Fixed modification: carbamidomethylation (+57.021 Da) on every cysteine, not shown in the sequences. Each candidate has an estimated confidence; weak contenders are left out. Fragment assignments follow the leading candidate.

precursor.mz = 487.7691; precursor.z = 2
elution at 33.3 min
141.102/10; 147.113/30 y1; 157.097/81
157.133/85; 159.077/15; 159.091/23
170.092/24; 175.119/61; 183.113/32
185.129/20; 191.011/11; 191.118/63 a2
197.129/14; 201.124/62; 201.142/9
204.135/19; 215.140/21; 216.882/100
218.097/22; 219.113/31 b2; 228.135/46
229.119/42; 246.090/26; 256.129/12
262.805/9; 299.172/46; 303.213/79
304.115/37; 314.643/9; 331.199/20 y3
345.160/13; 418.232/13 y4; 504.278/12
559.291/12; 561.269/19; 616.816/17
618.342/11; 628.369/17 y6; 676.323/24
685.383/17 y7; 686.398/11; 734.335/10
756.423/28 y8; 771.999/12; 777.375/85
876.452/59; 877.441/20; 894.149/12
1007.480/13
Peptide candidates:
1) AFAGPLSPSK: 0.90
Modified residues: none; Formula: C45H71N11O13; Theoretical neutral mass: 973.5233 Da; Precursor mass error: +0.4 ppm; Explained intensity: 15%; Bonds covered: 6 of 9; Source protein: Ankyrin repeat and LEM domain-containing protein 2 (ANKLE2, E1BFD1); Protein positions: 525-534
Likely co-fragmented peptide: GVAINMVTEEDKR (3+, m/z 487.92): b2 157.097, y1 175.119, b3 228.135, y2 303.213, y5 676.323, y6 777.375, y8 1007.480

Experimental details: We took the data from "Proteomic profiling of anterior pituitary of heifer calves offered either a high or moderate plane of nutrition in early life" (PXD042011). Species: Bos taurus. The study asks how an enhanced plane of nutrition in early life affects the anterior pituitary proteome of heifer calves. Calves were fed a high or moderate plane of nutrition from 3 to 21 weeks of age. Anterior pituitary tissue was then harvested for label-free proteomics. Experimental condition: material: anterior pituitary; treatment: high plane of nutrition; time: 21 weeks of age. Proteins were subjected to digestion with trypsin. Spectra from Q Exactive HF, fragmentation method HCD.